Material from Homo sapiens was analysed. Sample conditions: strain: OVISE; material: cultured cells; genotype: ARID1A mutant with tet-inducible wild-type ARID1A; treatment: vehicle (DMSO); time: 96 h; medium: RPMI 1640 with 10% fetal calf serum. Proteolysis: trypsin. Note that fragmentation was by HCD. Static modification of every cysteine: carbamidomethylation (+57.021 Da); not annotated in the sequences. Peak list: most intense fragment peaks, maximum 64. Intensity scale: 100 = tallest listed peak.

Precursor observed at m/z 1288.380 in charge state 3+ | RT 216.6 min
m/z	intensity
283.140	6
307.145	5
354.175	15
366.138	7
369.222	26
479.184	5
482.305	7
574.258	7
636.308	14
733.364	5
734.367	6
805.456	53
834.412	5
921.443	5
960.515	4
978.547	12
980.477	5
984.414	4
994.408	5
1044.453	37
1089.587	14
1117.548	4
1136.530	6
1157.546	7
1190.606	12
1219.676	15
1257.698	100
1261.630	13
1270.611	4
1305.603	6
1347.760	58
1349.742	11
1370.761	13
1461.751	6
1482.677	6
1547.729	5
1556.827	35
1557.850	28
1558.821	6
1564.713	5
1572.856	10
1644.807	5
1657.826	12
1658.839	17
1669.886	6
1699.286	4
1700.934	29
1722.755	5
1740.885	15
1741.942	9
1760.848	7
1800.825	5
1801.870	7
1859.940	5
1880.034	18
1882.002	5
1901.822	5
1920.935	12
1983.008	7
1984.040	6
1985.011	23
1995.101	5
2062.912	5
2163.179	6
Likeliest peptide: KPGILGDSPLGALQPGAQPAN[Deamidated]PLLGELPAGGGLPPELPPR 65%; alternatively KPGILGDSPLGALQPGAQPANPLLGELPAGGGLPPELPPR via the M+1 peak 25%
A deamidated peptide is hard to tell from a heavier isotope of the unmodified one.
Observed mass: 3862.118 Da
Ion assignments, assuming the first: {"y3": 369.222, "y4": 482.305, "y7": 805.456, "y11": 1089.587, "y13": 1257.698, "y14": 1370.761, "y16": 1556.827, "y17": 1669.886, "y19": 1880.034, "y20": 1995.101, "y22": 2163.179, "b10": 978.547, "b13": 1219.676, "b14": 1347.760, "b17": 1572.856, "b18": 1700.934, "b21": 1984.040, "internal QPG": 283.140, "internal QPGA": 354.175}